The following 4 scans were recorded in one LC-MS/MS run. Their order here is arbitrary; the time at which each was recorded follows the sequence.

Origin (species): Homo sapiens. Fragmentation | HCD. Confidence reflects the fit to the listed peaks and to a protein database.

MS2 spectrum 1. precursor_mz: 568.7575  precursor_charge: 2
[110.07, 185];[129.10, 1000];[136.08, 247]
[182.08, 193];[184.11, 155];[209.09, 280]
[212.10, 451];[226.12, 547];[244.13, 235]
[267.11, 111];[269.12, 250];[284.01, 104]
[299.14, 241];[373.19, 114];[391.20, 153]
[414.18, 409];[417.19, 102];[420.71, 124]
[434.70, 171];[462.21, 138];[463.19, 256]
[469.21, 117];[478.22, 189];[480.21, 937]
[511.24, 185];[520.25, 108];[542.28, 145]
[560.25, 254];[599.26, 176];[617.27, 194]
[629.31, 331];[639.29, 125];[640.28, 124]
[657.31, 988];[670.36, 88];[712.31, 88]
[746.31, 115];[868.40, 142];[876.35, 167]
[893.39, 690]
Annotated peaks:
182.08  y1
269.12  y2
480.21  y4
617.27  y5
746.31  y6
893.39  y7
511.24  y8 2+
244.13  b2
391.20  b3
520.25  b4
657.31  b5
868.40  b7
434.70  b7 2+
478.22  b8 2+
462.21  y4-H2O
463.19  y4-NH3
599.26  y5-H2O
876.35  y7-NH3
226.12  b2-H2O
373.19  b3-H2O
639.29  b5-H2O
640.28  b5-NH3
469.21  b8-H2O 2+
629.31  a5
560.25  precursor-NH3 2+
184.11  int PN-CO
212.10  int PN
267.11  int EH
299.14  int PNS
414.18  int FEH
542.28  int KFEH
110.07  Imm-H
136.08  Imm-Y
ID: DKFEHPNSY
Reliability: very high
Elution time: 30.5 minutes

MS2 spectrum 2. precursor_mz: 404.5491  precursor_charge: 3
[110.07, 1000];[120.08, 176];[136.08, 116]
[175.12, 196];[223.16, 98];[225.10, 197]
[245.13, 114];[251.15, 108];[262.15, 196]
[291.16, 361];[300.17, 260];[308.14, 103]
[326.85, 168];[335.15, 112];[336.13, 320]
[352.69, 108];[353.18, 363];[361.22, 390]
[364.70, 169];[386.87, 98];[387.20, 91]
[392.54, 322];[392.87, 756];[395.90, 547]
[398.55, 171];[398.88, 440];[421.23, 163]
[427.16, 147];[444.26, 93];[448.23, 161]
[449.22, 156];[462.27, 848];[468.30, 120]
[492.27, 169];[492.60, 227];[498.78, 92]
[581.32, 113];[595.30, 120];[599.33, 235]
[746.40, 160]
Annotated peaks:
175.12  y1
262.15  y2
361.22  y3
462.27  y4
599.33  y5
300.17  y5 2+
746.40  y6
498.78  y8 2+
245.13  y2-NH3
444.26  y4-H2O
581.32  y5-H2O
291.16  y5-H2O 2+
364.70  y6-H2O 2+
335.15  b3-H2O
336.13  b3-NH3
448.23  b4-H2O
449.22  b4-NH3
595.30  b5-H2O
398.55  precursor-H2O 3+
398.88  precursor-NH3 3+
223.16  int HL-CO
225.10  int SH
251.15  int HL
110.07  Imm-H
120.08  Imm-F
ID: QSHLFHTVSR
Reliability: very high
Elution time: 30.0 minutes

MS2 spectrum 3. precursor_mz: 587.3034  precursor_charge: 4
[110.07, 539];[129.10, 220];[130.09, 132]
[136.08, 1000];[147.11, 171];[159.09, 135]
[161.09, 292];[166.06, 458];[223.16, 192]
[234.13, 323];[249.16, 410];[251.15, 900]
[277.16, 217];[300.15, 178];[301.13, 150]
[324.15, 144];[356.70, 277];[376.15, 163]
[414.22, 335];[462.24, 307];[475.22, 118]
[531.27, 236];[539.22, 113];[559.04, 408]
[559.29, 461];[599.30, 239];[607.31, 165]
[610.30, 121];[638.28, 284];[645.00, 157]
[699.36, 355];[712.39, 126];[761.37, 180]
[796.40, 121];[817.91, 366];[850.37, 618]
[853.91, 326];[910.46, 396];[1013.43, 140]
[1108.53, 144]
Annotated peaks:
147.11  y1
462.24  y3
599.30  y4
300.15  y4 2+
712.39  y5
356.70  y5 2+
796.40  y13 2+
531.27  y13 3+
853.91  y14 2+
910.46  y15 2+
607.31  y15 3+
645.00  y16 3+
699.36  y17 3+
559.04  y18 4+
251.15  b2
414.22  b3
817.91  b14 2+
129.10  y1-H2O
130.09  y1-NH3
223.16  a2
249.16  int YL-CO
277.16  int YL
301.13  int HY
324.15  int HW
110.07  Imm-H
136.08  Imm-Y
159.09  Imm-W
559.29  y18 4+ iso1
ID: IHYLLDSHRPVGMDIHWEK
Reliability: very high
Elution time: 43.6 minutes

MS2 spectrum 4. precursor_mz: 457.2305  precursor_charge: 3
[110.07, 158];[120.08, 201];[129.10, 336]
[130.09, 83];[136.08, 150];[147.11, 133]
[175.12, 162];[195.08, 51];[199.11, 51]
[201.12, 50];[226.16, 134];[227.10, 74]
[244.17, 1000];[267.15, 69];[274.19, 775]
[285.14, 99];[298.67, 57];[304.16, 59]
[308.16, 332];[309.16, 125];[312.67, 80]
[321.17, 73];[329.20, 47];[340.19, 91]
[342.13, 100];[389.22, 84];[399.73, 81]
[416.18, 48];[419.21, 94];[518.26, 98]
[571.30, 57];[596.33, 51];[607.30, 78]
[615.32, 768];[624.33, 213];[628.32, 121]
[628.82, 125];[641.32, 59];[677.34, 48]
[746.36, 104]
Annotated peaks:
175.12  y1
274.19  y2
389.22  y3
518.26  y4
615.32  y5
308.16  y5 2+
746.36  y6
628.32  y10 2+
419.21  y10 3+
624.33  b5
312.67  b5 2+
195.08  b2-NH3
607.30  b5-NH3
304.16  b5-NH3 2+
596.33  a5
199.11  int PE-CO
226.16  int PK
227.10  int PE
285.14  int FH
342.13  int PED
416.18  int FHM
110.07  Imm-H
120.08  Imm-F
628.82  y10 2+ iso1
ID: NPKFHMPEDVR
Reliability: very high
Elution time: 35.1 minutes